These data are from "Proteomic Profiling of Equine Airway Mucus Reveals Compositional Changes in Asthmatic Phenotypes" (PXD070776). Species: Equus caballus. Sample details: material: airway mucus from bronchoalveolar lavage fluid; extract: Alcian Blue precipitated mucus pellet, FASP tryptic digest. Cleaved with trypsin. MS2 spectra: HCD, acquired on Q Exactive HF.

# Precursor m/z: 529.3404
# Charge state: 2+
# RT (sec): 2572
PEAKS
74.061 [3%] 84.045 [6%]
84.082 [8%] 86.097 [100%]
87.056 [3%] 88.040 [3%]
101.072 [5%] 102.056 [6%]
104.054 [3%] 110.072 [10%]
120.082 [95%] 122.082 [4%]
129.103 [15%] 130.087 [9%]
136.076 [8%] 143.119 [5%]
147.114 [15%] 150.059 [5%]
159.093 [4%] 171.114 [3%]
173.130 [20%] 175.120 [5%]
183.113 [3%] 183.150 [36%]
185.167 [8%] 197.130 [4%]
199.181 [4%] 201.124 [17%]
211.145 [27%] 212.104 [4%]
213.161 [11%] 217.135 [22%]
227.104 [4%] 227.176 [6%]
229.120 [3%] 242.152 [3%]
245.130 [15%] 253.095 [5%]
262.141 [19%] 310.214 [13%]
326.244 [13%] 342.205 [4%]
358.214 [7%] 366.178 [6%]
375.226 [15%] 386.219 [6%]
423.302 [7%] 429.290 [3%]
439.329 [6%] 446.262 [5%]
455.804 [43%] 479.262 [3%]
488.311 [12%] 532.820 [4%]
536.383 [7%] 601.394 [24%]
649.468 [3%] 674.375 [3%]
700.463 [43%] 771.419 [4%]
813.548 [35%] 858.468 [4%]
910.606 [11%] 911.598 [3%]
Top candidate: FPLVLLLDK, probability 99%
PTMs: none
Formula: C53H88N10O12
Precursor mass error: +7.5 ppm
Share of listed intensity explained: 81%
Bonds covered: 8 of 8
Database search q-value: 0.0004
Species: Equus caballus
Observed mass: 1056.666 Da
Order taken from the database: none
Annotation: immonium L/I = 86.097; immonium F = 120.082; y8^2 = 455.804; y6 = 700.463; internal PL-CO = 183.150; y7 = 813.548; internal PL = 211.145; y5 = 601.394; a2 = 217.135; y2 = 262.141; internal LD-CO = 201.124; y3 = 375.226; y1-H2O = 129.103; b2 = 245.130; y1 = 147.114; internal PLV = 310.214; internal LVL = 326.244; y4 = 488.311; y8 = 910.606; internal LV = 213.161; y1-NH3 = 130.087; immonium K-NH3 = 84.082; internal LV-CO = 185.167; internal PLVLL = 536.383; internal PLVL = 423.302; b3 = 358.214; internal LL = 227.176; internal LVLL = 439.329; internal LLD = 342.205; internal LL-CO = 199.181; immonium D = 88.040; internal LD = 229.120; internal PLVLLL = 649.468